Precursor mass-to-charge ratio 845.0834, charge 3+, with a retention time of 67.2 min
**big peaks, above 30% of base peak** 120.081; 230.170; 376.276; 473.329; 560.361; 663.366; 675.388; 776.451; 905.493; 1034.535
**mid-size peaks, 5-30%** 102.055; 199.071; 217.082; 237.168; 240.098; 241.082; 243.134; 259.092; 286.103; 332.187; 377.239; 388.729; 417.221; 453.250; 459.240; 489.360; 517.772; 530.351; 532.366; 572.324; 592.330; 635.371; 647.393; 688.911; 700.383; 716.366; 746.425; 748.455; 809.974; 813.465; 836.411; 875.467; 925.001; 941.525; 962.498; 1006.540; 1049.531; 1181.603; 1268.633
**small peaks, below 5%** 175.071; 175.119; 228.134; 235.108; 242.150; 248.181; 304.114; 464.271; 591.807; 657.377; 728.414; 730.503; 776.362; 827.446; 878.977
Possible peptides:
1. [TMT6plex]-FSQAIEEFSSESSEAN[Deamidated]SPK[TMT6plex] (near certain)
PTMs: a TMT 6/10/11-plex tag on the N-terminus, deamidation on N16 and a TMT 6/10/11-plex tag on K19 | Elemental formula: C104[13C]8H171N23[15N]2O41 | Monoisotopic mass: 2532.2273 Da | Mass error: +0.4 ppm | Matched intensity: 78% | Protein: Seminal vesicle secretory protein 6 (Svs6, Q64356) | Taxon: Mus musculus | Observed mass: 2532.228 Da
Annotation:
| m/z | ion |
|---|---|
| 376.276 | y1 |
| 473.329 | y2 |
| 237.168 | y2 2+ |
| 560.361 | y3 |
| 675.388 | y4 |
| 746.425 | y5 |
| 875.467 | y6 |
| 962.498 | y7 |
| 1049.531 | y8 |
| 377.239 | b1 |
| 464.271 | b2 |
| 592.330 | b3 |
| 663.366 | b4 |
| 776.451 | b5 |
| 905.493 | b6 |
| 1034.535 | b7 |
| 1181.603 | b8 |
| 1268.633 | b9 |
| 657.377 | y4-H2O |
| 728.414 | y5-H2O |
| 635.371 | a4 |
| 748.455 | a5 |
| 1006.540 | a7 |
| 175.071 | internal SS |
| 199.071 | internal SE-H2O |
| 217.082 | internal SE |
| 235.108 | internal FS |
| 241.082 | internal EE-H2O |
| 243.134 | internal IE |
| 259.092 | internal EE |
| 286.103 | internal SSE-H2O |
| 304.114 | internal SSE |
| 102.055 | imm E |
| 120.081 | imm F |
| 230.170 | tag ion |

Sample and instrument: The analysed material came from Mus musculus. The study asks how the natural compound Corylin delays aging in mice, using proteome, phosphoproteome and lysine acetylome profiling of quadriceps, kidney and liver from male and female mice. Young, aged, and aged Corylin-treated mice are compared, with samples multiplexed by TMT 10-plex labeling alongside a pooled reference channel. These runs are the phosphoproteome part. The proteins were cleaved with trypsin. Measured on Orbitrap Fusion Lumos.